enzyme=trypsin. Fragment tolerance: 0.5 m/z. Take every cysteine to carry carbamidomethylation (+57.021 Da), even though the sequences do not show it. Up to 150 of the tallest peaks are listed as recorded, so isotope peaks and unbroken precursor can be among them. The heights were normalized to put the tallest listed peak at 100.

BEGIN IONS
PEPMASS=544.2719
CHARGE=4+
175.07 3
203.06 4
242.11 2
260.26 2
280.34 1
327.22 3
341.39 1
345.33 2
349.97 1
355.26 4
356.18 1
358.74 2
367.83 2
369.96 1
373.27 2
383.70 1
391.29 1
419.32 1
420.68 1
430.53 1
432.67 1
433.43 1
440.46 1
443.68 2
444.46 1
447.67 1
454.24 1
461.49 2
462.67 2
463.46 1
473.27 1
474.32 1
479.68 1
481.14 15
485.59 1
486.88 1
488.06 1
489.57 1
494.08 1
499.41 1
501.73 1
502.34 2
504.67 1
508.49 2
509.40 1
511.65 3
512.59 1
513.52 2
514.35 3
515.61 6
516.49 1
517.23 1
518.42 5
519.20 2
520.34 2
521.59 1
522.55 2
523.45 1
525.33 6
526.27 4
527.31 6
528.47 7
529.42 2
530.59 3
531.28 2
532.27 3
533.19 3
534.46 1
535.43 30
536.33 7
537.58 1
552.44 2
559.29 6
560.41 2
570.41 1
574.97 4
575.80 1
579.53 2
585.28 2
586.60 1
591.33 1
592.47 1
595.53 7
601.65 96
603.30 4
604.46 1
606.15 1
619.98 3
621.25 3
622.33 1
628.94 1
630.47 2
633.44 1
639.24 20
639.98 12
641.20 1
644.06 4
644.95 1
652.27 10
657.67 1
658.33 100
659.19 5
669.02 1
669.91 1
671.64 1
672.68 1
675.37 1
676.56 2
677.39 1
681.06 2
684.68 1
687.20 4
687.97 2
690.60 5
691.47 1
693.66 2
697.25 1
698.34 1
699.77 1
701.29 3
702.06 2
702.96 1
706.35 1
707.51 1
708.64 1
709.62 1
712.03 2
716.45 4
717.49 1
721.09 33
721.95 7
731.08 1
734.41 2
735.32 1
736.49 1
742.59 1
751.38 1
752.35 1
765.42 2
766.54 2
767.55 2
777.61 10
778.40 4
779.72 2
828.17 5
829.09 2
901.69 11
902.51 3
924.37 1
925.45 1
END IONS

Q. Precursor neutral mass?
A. 2173.058 Da, calculated as (m/z − 1.00728) × 4.

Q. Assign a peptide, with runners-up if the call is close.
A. DSGLFTLYEVWESKDKEK, probability 99%

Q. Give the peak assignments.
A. y9^2 at 574.97, y11^3 at 481.14, y12^2 at 777.61, y14^2 at 901.69, y14^3 at 601.65, y16^3 at 658.33, b2 at 203.06, b4 at 373.27, b5 at 520.34, b6 at 621.25, y16-H2O^3 at 652.27, b3-H2O at 242.11, b6-H2O at 603.30, a2 at 175.07, y10^2 or y15^3 at 639.24, y11^2 or b12^2 at 721.09, b6-H2O+i at 604.46, b6+i at 622.33

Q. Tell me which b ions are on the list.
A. b2, b4, b5 and b6.

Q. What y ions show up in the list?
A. y9, y11, y12, y14 and y16.